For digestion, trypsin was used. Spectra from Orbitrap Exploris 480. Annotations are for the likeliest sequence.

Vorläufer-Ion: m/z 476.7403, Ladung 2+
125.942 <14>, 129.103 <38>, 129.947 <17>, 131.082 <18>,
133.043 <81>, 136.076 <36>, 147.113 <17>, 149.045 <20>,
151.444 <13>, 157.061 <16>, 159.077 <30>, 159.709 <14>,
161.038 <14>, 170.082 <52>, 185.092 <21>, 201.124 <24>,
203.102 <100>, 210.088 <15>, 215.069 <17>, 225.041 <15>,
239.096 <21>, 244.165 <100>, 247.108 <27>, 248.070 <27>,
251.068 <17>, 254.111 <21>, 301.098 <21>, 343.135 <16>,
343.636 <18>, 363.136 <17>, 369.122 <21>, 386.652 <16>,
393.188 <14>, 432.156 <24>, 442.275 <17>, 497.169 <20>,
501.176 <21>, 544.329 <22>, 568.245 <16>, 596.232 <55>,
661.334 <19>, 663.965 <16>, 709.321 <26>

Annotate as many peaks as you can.
147.113 -> y1 +K, 244.165 -> y2 +P, 497.169 -> b4, 596.232 -> b5 +V, 709.321 -> b6 +I, 129.103 -> y1-H2O

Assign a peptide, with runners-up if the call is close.
HDDEVIPK, probability 0.95

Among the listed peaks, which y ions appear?
y1 and y2.

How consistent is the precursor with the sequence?
We calculate m/z 476.7404, so the error is -0.1 ppm.

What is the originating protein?
fumarate reductase (NADH) (AO090005000592, Q2US30, Aspergillus oryzae), residues 607 to 614.